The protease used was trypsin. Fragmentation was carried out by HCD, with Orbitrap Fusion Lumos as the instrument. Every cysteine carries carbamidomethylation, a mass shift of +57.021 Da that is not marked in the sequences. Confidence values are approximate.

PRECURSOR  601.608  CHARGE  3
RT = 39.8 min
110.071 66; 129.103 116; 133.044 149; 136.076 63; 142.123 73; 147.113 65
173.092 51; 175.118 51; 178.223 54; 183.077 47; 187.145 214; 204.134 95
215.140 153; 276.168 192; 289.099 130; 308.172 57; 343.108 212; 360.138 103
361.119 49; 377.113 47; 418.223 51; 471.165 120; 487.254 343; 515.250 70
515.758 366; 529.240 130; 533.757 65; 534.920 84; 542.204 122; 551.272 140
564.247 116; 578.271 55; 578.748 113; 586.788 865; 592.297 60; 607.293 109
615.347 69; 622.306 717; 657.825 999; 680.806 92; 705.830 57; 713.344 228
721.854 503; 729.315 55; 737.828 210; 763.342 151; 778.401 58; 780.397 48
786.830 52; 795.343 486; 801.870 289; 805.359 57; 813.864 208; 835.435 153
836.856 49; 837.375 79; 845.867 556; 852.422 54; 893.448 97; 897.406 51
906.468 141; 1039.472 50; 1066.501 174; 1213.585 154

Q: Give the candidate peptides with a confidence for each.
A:
1. EACQAAPCPARWETR [99%]

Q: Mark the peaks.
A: 657.825 -> y(11)²⁺, 586.788 -> y(9)²⁺, 622.306 -> y(10)²⁺, 721.854 -> y(12)²⁺, 801.870 -> y(13)²⁺, 713.344 -> y(12)-NH3²⁺, 343.108 -> b(3)-H2O, 276.168 -> y(2), 133.044 -> imm(C(cam)), 289.099 -> int CQ, 542.204 -> b(5)-H2O, 471.165 -> b(4)-H2O, 360.138 -> int ACQ, 534.920 -> y(13)³⁺, 578.271 -> y(9)-NH3²⁺, 173.092 -> a(2), 175.118 -> y(1), 361.119 -> b(3), 183.077 -> b(2)-H2O
Another precursor seems to contribute: ITDNM[Oxidation]FCAGYKPGEGK, charge 3, m/z 601.94; its peaks: 147.113 -> y(1), 204.134 -> y(2), 215.140 -> b(2), 487.254 -> y(5), 615.347 -> y(6), 835.435 -> y(8), 906.468 -> y(9), 1066.501 -> y(10)